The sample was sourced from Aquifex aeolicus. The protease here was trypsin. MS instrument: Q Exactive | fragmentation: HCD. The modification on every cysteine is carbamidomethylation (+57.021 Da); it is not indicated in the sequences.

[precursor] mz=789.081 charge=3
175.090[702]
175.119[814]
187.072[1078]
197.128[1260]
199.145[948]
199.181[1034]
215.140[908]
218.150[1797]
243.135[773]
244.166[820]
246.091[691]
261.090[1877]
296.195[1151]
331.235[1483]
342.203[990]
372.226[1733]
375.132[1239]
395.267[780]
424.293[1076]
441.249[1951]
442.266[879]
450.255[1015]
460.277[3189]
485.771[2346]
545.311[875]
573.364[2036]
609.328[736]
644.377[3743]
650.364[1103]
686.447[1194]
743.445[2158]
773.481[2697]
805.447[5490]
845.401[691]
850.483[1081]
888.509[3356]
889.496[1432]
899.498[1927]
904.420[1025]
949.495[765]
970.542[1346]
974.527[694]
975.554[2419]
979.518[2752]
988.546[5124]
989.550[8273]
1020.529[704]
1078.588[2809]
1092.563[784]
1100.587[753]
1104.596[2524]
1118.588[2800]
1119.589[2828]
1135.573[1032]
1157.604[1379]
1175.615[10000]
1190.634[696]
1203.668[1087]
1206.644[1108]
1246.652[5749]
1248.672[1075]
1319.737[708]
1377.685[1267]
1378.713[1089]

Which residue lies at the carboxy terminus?
Residue: lysine (K).

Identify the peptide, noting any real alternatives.
1. GYKPVVVSSAMAGETDSLIELAK, probability 0.99

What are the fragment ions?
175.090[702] none
175.119[814] none
187.072[1078] internal GE
197.128[1260] internal PV
199.145[948] internal VV
199.181[1034] none
215.140[908] internal IE-CO
218.150[1797] y_2+
243.135[773] internal IE
244.166[820] none
246.091[691] none
261.090[1877] none
296.195[1151] internal PVV
331.235[1483] y_3+
342.203[990] none
372.226[1733] b_7++
375.132[1239] none
395.267[780] internal PVVV
424.293[1076] internal KPVV
441.249[1951] none
442.266[879] y_4-H2O+
450.255[1015] b_9-H2O++
460.277[3189] y_4+
485.771[2346] b_10-H2O++
545.311[875] b_5+
573.364[2036] y_5+
609.328[736] none
644.377[3743] b_6+
650.364[1103] none
686.447[1194] y_6+
743.445[2158] b_7+
773.481[2697] y_7+
805.447[5490] none
845.401[691] none
850.483[1081] none
888.509[3356] y_8+
889.496[1432] none
899.498[1927] b_9-H2O+
904.420[1025] none
949.495[765] none
970.542[1346] b_10-H2O+
974.527[694] none
975.554[2419] none
979.518[2752] none
988.546[5124] b_10+
989.550[8273] y_9+
1020.529[704] none
1078.588[2809] none
1092.563[784] none
1100.587[753] y_10-H2O+
1104.596[2524] none
1118.588[2800] y_10+
1119.589[2828] b_11+
1135.573[1032] none
1157.604[1379] y_11-H2O+
1175.615[10000] y_11+
1190.634[696] b_12+
1203.668[1087] none
1206.644[1108] none
1246.652[5749] y_12+
1248.672[1075] none
1319.737[708] none
1377.685[1267] y_13+
1378.713[1089] none

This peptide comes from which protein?
Aspartokinase (lysC, O67221), residues 33 to 55.

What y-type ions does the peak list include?
y2, y3, y4, y5, y6, y7, y8, y9, y10, y11, y12 and y13.